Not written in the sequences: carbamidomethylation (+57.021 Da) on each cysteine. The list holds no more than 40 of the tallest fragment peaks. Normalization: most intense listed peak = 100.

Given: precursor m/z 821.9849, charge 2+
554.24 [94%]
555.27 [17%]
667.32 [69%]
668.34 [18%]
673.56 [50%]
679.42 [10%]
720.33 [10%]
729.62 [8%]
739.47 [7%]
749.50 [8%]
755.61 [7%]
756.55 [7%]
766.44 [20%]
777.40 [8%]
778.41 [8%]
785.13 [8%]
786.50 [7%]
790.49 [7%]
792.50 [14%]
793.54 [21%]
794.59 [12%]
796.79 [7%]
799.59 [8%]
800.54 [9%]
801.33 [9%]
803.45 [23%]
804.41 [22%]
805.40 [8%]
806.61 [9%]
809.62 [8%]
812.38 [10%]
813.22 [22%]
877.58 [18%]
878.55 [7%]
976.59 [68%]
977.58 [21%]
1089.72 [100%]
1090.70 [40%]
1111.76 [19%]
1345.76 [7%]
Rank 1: LAIPAAKLVVLPYQM[Oxidation]
Chance of being right: 99%
Mods: oxidation on M15 | Elemental formula: C78H131N17O19S | Precursor mass error: +1.5 ppm | Bonds covered: 6 of 14 | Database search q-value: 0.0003 | Precursor neutral mass: 1641.955 Da | Specificity: one end was not made by the enzyme | Order taken from the database: L1-I3, P4-L8, P12-Q14
Fragment assignments:
y4	554.24
y4 isotope	555.27
y5	667.32
y5 isotope	668.34
y12++	673.56
b14++	739.47
y6-NH3	749.50
y6	766.44
b8	778.41
parent-H2O++	813.22
b9	877.58
b9 isotope	878.55
b10	976.59
b10 isotope	977.58
b11	1089.72
b11 isotope	1090.70
y12	1345.76

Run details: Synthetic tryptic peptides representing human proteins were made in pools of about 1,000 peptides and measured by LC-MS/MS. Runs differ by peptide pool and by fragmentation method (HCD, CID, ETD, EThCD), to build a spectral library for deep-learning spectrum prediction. Recorded for this sample: run type: standard; material: synthetic tryptic peptide pool. Instrument: Orbitrap Fusion ETD, CID. Fragment masses are of low resolution, good to about 0.5 m/z. Source: synthetic peptides.